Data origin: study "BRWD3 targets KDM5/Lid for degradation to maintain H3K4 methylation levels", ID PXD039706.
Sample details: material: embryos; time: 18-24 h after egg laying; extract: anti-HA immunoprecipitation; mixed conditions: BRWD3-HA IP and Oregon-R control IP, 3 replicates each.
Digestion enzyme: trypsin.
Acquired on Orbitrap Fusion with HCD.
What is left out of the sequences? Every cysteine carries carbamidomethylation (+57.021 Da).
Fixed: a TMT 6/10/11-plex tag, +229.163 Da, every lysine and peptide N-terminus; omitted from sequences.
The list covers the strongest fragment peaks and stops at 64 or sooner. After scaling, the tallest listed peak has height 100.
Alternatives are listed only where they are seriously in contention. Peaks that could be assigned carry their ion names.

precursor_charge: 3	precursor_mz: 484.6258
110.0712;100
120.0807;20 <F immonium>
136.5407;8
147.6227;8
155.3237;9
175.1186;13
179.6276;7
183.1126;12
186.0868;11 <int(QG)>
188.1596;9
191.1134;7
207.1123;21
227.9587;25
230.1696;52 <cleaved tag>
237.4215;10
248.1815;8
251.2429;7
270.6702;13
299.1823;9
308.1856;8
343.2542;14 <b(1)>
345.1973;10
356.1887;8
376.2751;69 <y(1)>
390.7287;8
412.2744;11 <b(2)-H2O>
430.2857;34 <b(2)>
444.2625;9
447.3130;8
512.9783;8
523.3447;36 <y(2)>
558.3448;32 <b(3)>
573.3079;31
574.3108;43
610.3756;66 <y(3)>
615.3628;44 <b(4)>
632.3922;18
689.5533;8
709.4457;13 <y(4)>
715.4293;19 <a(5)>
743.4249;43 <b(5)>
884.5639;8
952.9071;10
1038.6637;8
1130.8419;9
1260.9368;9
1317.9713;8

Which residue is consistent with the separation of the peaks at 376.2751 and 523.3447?
The spacing of 147.0696 matches phenylalanine (F), whose residue mass is 147.0684.

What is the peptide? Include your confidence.
LSQGQVSFK (near certain)